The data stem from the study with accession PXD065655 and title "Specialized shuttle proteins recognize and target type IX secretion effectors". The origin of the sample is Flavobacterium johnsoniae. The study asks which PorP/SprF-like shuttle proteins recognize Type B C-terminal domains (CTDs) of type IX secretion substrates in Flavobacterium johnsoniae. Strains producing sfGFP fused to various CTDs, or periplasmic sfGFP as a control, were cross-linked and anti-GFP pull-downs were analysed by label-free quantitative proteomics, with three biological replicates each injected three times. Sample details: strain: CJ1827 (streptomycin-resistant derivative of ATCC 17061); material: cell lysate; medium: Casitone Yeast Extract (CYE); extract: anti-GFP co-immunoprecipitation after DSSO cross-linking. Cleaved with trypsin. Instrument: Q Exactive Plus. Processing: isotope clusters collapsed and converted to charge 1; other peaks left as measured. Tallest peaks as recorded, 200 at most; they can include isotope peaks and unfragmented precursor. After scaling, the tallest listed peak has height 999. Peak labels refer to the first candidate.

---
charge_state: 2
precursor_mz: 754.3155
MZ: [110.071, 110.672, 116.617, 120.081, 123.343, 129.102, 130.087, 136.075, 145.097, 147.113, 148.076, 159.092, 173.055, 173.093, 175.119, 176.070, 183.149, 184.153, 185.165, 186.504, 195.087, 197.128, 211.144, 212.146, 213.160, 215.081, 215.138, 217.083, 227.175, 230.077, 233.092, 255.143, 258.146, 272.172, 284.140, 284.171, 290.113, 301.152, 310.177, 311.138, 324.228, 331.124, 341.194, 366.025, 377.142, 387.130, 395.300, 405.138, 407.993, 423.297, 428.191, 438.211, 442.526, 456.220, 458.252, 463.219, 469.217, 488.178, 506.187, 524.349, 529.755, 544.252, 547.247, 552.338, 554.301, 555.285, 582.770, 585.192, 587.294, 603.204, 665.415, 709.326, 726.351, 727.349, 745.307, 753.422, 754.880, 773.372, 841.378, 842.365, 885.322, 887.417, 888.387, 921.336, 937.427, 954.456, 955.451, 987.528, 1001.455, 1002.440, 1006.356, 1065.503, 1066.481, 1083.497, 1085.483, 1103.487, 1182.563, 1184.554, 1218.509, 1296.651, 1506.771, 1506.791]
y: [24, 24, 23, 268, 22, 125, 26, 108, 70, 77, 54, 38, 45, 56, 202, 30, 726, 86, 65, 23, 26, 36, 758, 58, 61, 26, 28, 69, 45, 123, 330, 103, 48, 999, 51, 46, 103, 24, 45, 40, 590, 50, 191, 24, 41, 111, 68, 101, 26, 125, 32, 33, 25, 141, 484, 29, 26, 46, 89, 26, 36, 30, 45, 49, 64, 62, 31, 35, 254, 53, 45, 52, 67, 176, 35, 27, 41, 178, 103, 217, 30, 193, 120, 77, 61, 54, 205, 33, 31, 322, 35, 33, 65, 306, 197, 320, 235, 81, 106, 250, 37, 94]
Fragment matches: 175.119 is y1 +R | 272.172 is y2 +P | 458.252 is y3 +W | 587.294 is y4 +E | 773.372 is y5 +W | 887.417 is y6 +N | 1002.440 is y7 +D | 1103.487 is y8 +T | 1218.509 is y9 +D | 176.070 is b1 +[+27.9949]-F | 233.092 is b2 +G | 290.113 is b3 +G | 405.138 is b4 +D | 506.187 is b5 +T | 921.336 is b8 +DNW | 255.143 is y2-NH3 | 1085.483 is y8-H2O | 215.081 is b2-H2O | 387.130 is b4-H2O | 488.178 is b5-H2O | 603.204 is b6-H2O | 148.076 is a1 | 377.142 is a4 | 745.307 is p-H2O++ | 173.055 is internal GD | 217.083 is internal DT | 230.077 is internal DN | 284.140 is internal WP | 331.124 is internal TDN | 120.081 is imm. F | 159.092 is imm. W
Peptide: [+27.9949]-FGGDTDNWEWPR (prob. 85%)
Modifications: formylation on the N-terminus; Formula: C68H86N18O22; Monoisotopic mass: 1506.6164 Da; Precursor mass error: +0.0 ppm; Share of listed intensity explained: 43%; Precursor neutral mass: 1506.616 Da